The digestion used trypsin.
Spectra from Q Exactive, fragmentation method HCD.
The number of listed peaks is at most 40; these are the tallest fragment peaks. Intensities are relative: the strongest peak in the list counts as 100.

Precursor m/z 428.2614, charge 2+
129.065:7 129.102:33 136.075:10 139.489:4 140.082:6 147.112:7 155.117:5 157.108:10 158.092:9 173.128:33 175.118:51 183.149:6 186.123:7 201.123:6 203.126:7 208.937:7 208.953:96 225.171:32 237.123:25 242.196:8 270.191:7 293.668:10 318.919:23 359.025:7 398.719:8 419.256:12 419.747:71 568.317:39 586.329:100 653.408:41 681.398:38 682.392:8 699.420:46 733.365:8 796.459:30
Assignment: RLPGSGLR (90%)
PTMs: none
Calculated mass: 854.5086 Da
Precursor mass error: -0.5 ppm
Intensity explained: 55%
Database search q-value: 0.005
Measured neutral mass: 854.508 Da
Residues the ladder does not order: P3-G6
Fragment assignments:
m/z 157.108: y1-H2O
m/z 158.092: y1-NH3
m/z 175.118: y1
m/z 242.196: a2
m/z 270.191: b2
m/z 293.668: y6++
m/z 419.256: precursor-H2O++
m/z 419.747: precursor-NH3++
m/z 568.317: b6
m/z 586.329: y6
m/z 653.408: a7
m/z 681.398: b7
m/z 682.392: y7-NH3
m/z 699.420: y7